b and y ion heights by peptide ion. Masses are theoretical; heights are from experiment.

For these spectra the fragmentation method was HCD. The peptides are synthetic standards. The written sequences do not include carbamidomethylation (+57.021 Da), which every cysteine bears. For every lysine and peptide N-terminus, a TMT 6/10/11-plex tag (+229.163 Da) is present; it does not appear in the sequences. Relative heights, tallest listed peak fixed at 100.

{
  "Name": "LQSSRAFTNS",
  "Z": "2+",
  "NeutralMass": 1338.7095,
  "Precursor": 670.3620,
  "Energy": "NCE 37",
  "mass_to_charge": [106.050, 220.093, 321.140, 343.254, 401.243, 436.761, 468.209, 471.313, 510.295, 558.345, 560.819, 617.841, 645.377, 695.347, 782.379, 869.411, 997.470, 1019.584],
  "I": [4, 23, 14, 71, 52, 14, 4, 61, 14, 36, 25, 88, 32, 9, 25, 48, 100, 9],
  "ion": ["y1", "y2", "y3", "b1", "b5++", "b6++", "y4", "b2", "b7++", "b3", "b8++", "b9++", "b4", "y6", "y7", "y8", "y9", "b7"]
}

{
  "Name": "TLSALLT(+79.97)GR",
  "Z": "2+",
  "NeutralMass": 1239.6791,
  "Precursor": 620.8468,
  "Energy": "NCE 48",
  "mass_to_charge": [175.119, 232.140, 320.165, 331.218, 444.302, 531.334, 602.371, 715.455, 828.539],
  "I": [72, 46, 1, 65, 37, 89, 100, 31, 2],
  "ion": ["y1", "y2", "y5++", "b1", "b2", "b3", "b4", "b5", "b6"]
}

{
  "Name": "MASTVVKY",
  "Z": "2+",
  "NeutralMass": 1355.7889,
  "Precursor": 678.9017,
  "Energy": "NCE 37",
  "mass_to_charge": [182.081, 361.211, 432.248, 519.280, 539.339, 588.365, 620.328, 638.407, 719.396, 737.476, 818.464, 838.524, 925.556, 996.593],
  "I": [18, 100, 41, 28, 76, 62, 73, 58, 78, 28, 68, 23, 24, 99],
  "ion": ["y1", "b1", "b2", "b3", "y2", "b7++", "b4", "y3", "b5", "y4", "b6", "y5", "y6", "y7"]
}

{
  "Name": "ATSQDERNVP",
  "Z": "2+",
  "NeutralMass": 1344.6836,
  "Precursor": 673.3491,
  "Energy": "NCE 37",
  "mass_to_charge": [116.071, 301.207, 402.255, 485.283, 489.287, 509.262, 566.283, 614.326, 615.817, 617.346, 729.353, 732.373, 861.415, 944.443, 1045.491],
  "I": [9, 19, 9, 12, 7, 23, 32, 91, 29, 12, 3, 100, 15, 5, 10],
  "ion": ["y1", "b1", "b2", "y4", "b3", "b7++", "b8++", "y5", "b9++", "b4", "y6", "b5", "b6", "y8", "y9"]
}

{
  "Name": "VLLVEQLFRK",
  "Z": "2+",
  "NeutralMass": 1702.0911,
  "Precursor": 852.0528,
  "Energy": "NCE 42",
  "mass_to_charge": [329.239, 376.276, 442.323, 555.407, 654.475, 783.518, 911.576, 920.588, 1024.660, 1049.630, 1148.699, 1261.783, 1374.867],
  "I": [100, 55, 70, 60, 22, 22, 17, 20, 7, 15, 19, 12, 25],
  "ion": ["b1", "y1", "b2", "b3", "b4", "b5", "b6", "y5", "b7", "y6", "y7", "y8", "y9"]
}

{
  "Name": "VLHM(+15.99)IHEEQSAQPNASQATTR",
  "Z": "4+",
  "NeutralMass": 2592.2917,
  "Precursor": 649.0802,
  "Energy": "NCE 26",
  "mass_to_charge": [276.167, 332.175, 377.214, 448.251, 454.906, 473.241, 483.917, 488.784, 507.596, 550.282, 553.305, 576.310, 617.826, 644.326, 663.342, 681.856, 725.372, 734.379, 760.890, 824.919, 848.422, 930.467, 945.475],
  "I": [2, 2, 7, 13, 9, 91, 20, 4, 7, 20, 4, 13, 15, 15, 24, 17, 22, 17, 39, 100, 11, 2, 65],
  "ion": ["y2", "y6++", "y3", "y4", "b9+++", "y9++", "b10+++", "b6++", "b11+++", "b12+++", "b7++", "y5", "b8++", "b15+++", "y6", "b9++", "b10++", "y7", "b11++", "b12++", "y8", "b14++", "y9"]
}

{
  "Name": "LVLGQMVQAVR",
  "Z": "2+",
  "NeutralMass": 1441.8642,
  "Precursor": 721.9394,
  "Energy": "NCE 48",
  "mass_to_charge": [175.119, 274.187, 343.254, 345.224, 442.323, 473.283, 501.282, 555.407, 572.352, 612.428, 703.392, 740.487, 831.451, 871.527, 888.472, 970.596, 1001.556, 1100.625],
  "I": [71, 8, 100, 11, 66, 6, 5, 33, 6, 29, 5, 74, 3, 26, 10, 5, 12, 13],
  "ion": ["y1", "y2", "b1", "y3", "b2", "y4", "y9++", "b3", "y5", "b4", "y6", "b5", "y7", "b6", "y8", "b7", "y9", "y10"]
}

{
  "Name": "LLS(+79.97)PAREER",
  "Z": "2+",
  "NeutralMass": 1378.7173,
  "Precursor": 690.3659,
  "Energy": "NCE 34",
  "mass_to_charge": [175.119, 304.162, 343.254, 379.201, 433.204, 456.338, 474.267, 660.342, 757.395],
  "I": [82, 77, 100, 5, 13, 54, 5, 12, 42],
  "ion": ["y1", "y2", "b1", "y6++", "y3", "b2", "b6++", "y5", "y6"]
}

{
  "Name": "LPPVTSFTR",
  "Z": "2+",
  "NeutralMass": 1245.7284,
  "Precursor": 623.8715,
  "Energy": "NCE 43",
  "mass_to_charge": [175.119, 276.167, 343.254, 404.222, 423.235, 440.307, 452.748, 510.267, 611.315, 636.428, 710.383, 737.476, 807.436, 824.508, 904.489],
  "I": [44, 8, 99, 7, 7, 10, 12, 11, 29, 11, 11, 5, 36, 5, 100],
  "ion": ["y1", "y2", "b1", "y7++", "y3", "b2", "y8++", "y4", "y5", "b4", "y6", "b5", "y7", "b6", "y8"]
}

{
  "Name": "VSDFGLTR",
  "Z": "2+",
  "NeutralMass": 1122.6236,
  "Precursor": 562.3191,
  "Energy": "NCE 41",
  "mass_to_charge": [175.119, 276.167, 329.239, 389.251, 416.271, 446.272, 531.298, 593.341, 678.366, 708.367, 735.387, 795.400, 848.472],
  "I": [66, 7, 20, 3, 9, 6, 90, 100, 16, 6, 74, 21, 19],
  "ion": ["y1", "y2", "b1", "y3", "b2", "y4", "b3", "y5", "b4", "y6", "b5", "y7", "b6"]
}

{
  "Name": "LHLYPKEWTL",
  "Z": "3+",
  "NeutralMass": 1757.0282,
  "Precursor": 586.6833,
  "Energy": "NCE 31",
  "mass_to_charge": [132.102, 233.150, 240.660, 297.202, 343.254, 378.734, 419.229, 480.313, 501.795, 583.326, 593.397, 605.889, 670.411, 756.461, 763.450, 813.974, 905.529, 1002.582, 1165.646],
  "I": [4, 23, 15, 61, 13, 48, 3, 86, 20, 9, 81, 31, 62, 38, 25, 7, 9, 100, 6],
  "ion": ["y1", "y2", "b2++", "b3++", "b1", "b4++", "y3", "b2", "y6++", "y7++", "b3", "b6++", "b7++", "b4", "b8++", "b9++", "y5", "y6", "y7"]
}

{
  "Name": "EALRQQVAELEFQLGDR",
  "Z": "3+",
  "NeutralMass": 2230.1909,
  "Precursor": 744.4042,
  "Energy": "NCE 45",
  "mass_to_charge": [175.119, 290.146, 347.167, 350.221, 359.213, 368.193, 414.250, 430.250, 460.251, 478.280, 527.814, 543.334, 563.333, 588.310, 627.854, 684.396, 699.435, 735.378, 748.917, 822.451, 827.494, 864.421, 886.481, 937.000, 955.552, 971.533, 977.505, 1029.047, 1054.621, 1106.548, 1125.658, 1177.585, 1254.700, 1276.653, 1404.712, 1496.827, 1532.770],
  "I": [100, 5, 14, 14, 34, 1, 7, 56, 15, 17, 14, 46, 22, 8, 74, 26, 11, 34, 35, 4, 9, 17, 2, 3, 3, 2, 21, 3, 3, 11, 3, 24, 11, 10, 3, 3, 3],
  "ion": ["y1", "y2", "y3", "b4++", "b1", "y6++", "b5++", "b2", "y4", "b6++", "b7++", "b3", "b8++", "y5", "b9++", "b10++", "b4", "y6", "b11++", "b12++", "b5", "y7", "b13++", "y16++", "b6", "b15++", "y8", "b16++", "b7", "y9", "b8", "y10", "b9", "y11", "y12", "b11", "y13"]
}

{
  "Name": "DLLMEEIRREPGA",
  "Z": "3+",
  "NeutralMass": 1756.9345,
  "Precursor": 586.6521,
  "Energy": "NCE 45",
  "mass_to_charge": [147.076, 244.129, 343.191, 345.197, 399.733, 458.281, 464.254, 528.775, 529.273, 571.365, 594.296, 615.342, 650.838, 685.374, 693.392, 702.406, 707.380, 831.448, 960.491],
  "I": [6, 24, 2, 92, 19, 100, 7, 2, 11, 80, 2, 5, 2, 3, 2, 24, 10, 13, 7],
  "ion": ["y2", "y3", "y6++", "b1", "y7++", "b2", "y8++", "y9++", "y5", "b3", "y10++", "b8++", "y11++", "y6", "b9++", "b4", "y12++", "b5", "b6"]
}

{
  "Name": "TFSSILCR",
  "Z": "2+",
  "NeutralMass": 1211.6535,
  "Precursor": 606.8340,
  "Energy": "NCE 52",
  "mass_to_charge": [175.119, 331.218, 335.150, 448.234, 478.286, 561.318, 565.318, 648.350, 652.350, 735.382, 765.434, 882.450],
  "I": [100, 66, 19, 8, 44, 12, 72, 5, 67, 5, 4, 3],
  "ion": ["y1", "b1", "y2", "y3", "b2", "y4", "b3", "y5", "b4", "y6", "b5", "y7"]
}